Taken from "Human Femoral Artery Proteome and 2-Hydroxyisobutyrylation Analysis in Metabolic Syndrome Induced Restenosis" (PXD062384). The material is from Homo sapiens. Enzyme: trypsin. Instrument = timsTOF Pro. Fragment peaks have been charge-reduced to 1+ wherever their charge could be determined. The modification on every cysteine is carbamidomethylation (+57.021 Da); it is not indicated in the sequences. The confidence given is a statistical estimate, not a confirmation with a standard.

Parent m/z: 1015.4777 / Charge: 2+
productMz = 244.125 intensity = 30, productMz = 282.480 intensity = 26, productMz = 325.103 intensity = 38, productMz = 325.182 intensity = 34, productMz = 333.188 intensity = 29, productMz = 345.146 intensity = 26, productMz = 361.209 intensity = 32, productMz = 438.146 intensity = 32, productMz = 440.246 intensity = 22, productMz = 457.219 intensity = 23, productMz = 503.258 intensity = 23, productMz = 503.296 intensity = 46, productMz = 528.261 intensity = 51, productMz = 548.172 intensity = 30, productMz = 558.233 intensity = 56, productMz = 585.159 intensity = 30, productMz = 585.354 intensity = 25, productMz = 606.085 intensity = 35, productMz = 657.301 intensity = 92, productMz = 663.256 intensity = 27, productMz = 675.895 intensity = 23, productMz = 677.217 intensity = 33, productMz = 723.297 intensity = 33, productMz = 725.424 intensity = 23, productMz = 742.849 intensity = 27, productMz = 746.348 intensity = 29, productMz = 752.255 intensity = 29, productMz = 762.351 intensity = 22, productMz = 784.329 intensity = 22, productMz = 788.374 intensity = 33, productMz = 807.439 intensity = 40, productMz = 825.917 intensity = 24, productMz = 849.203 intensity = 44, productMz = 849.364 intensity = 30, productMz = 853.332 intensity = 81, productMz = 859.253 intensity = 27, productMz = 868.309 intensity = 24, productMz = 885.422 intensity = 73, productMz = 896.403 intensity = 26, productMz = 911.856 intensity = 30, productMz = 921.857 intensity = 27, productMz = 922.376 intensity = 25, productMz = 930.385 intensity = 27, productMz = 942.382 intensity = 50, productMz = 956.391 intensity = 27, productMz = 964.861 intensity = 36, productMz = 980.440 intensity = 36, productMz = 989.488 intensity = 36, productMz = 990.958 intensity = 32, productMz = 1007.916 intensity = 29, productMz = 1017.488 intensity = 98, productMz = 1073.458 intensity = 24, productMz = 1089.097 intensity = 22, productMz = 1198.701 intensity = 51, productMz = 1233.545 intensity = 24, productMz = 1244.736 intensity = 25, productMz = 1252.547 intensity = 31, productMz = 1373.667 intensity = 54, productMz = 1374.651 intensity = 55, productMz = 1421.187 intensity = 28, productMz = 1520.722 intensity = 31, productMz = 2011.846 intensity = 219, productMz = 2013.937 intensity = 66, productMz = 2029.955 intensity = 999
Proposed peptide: EDVIAEPEGTHSFDGIWK
Match confidence: very low, 35%
Explained peaks:
productMz = 244.125 intensity = 30 id = ?, productMz = 282.480 intensity = 26 id = ?, productMz = 325.103 intensity = 38 id = ?, productMz = 325.182 intensity = 34 id = ?, productMz = 333.188 intensity = 29 id = y2, productMz = 345.146 intensity = 26 id = ?, productMz = 361.209 intensity = 32 id = ?, productMz = 438.146 intensity = 32 id = ?, productMz = 440.246 intensity = 22 id = ?, productMz = 457.219 intensity = 23 id = b4, productMz = 503.258 intensity = 23 id = ?, productMz = 503.296 intensity = 46 id = y4, productMz = 528.261 intensity = 51 id = b5, productMz = 548.172 intensity = 30 id = ?, productMz = 558.233 intensity = 56 id = ?, productMz = 585.159 intensity = 30 id = ?, productMz = 585.354 intensity = 25 id = ?, productMz = 606.085 intensity = 35 id = ?, productMz = 657.301 intensity = 92 id = b6, productMz = 663.256 intensity = 27 id = ?, productMz = 675.895 intensity = 23 id = ?, productMz = 677.217 intensity = 33 id = ?, productMz = 723.297 intensity = 33 id = ?, productMz = 725.424 intensity = 23 id = ?, productMz = 742.849 intensity = 27 id = y13-H2O++, productMz = 746.348 intensity = 29 id = ?, productMz = 752.255 intensity = 29 id = ?, productMz = 762.351 intensity = 22 id = ?, productMz = 784.329 intensity = 22 id = ?, productMz = 788.374 intensity = 33 id = ?, productMz = 807.439 intensity = 40 id = ?, productMz = 825.917 intensity = 24 id = ?, productMz = 849.203 intensity = 44 id = ?, productMz = 849.364 intensity = 30 id = b16++, productMz = 853.332 intensity = 81 id = ?, productMz = 859.253 intensity = 27 id = ?, productMz = 868.309 intensity = 24 id = ?, productMz = 885.422 intensity = 73 id = ?, productMz = 896.403 intensity = 26 id = ?, productMz = 911.856 intensity = 30 id = ?, productMz = 921.857 intensity = 27 id = ?, productMz = 922.376 intensity = 25 id = ?, productMz = 930.385 intensity = 27 id = ?, productMz = 942.382 intensity = 50 id = ?, productMz = 956.391 intensity = 27 id = ?, productMz = 964.861 intensity = 36 id = ?, productMz = 980.440 intensity = 36 id = ?, productMz = 989.488 intensity = 36 id = y8, productMz = 990.958 intensity = 32 id = ?, productMz = 1007.916 intensity = 29 id = ?, productMz = 1017.488 intensity = 98 id = ?, productMz = 1073.458 intensity = 24 id = ?, productMz = 1089.097 intensity = 22 id = ?, productMz = 1198.701 intensity = 51 id = ?, productMz = 1233.545 intensity = 24 id = ?, productMz = 1244.736 intensity = 25 id = ?, productMz = 1252.547 intensity = 31 id = ?, productMz = 1373.667 intensity = 54 id = y12, productMz = 1374.651 intensity = 55 id = ?, productMz = 1421.187 intensity = 28 id = ?, productMz = 1520.722 intensity = 31 id = ?, productMz = 2011.846 intensity = 219 id = ?, productMz = 2013.937 intensity = 66 id = ?, productMz = 2029.955 intensity = 999 id = ?